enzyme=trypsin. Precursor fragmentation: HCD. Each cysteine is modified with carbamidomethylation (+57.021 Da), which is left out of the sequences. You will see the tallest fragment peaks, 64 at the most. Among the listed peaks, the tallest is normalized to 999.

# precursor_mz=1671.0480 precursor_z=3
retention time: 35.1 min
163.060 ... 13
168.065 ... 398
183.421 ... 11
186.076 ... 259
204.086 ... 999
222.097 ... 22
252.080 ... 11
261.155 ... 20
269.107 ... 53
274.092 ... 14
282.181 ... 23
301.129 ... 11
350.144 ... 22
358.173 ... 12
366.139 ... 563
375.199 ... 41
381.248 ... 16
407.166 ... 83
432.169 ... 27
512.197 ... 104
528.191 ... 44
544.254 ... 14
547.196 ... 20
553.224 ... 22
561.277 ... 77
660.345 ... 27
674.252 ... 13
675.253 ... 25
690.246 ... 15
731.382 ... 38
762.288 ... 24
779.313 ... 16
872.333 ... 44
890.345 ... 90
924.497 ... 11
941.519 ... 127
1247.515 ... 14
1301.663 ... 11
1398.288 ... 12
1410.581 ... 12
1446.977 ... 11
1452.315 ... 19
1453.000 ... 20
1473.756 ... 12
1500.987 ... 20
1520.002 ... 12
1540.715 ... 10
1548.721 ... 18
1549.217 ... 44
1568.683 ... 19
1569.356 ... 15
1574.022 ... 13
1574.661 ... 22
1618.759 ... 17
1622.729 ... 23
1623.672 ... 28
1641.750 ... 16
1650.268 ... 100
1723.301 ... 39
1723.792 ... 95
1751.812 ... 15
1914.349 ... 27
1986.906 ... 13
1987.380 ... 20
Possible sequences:
- MHYDQSQPPYYNVTAM(ox)NVPIAVWNGGK carrying about 1915 Da of N-glycan of unsettled composition, 90%
Precursor neutral mass: 5010.122 Da
Fragment annotation: y3 261.155, y4 375.199, y5 561.277, y6 660.345, y7 731.382, y9 941.519, y12 1301.663, y14 1473.756, b2 269.107, b3 432.169, b4 547.196, b5 675.253, b6 762.288, b7 890.345, b10 1247.515, b11 1410.581, y4-NH3 358.173, y5-NH3 544.254, y9-NH3 924.497, b7-H2O 872.333, HexNAc-2H2O 168.065, HexNAc-H2O 186.076, HexNAc 204.086, HexHexNAc 366.139, HexHexNAcFuc 512.197, Hex2HexNAc 528.191, Y0²⁺ 1548.721, Y1²⁺ 1650.268, Y1+Fuc²⁺ 1723.301, Y2²⁺ 1751.812, int. PIA 282.181, int. HY 301.129, int. VPIA 381.248, Y0²⁺+i 1549.217, Y1+Fuc²⁺+i 1723.792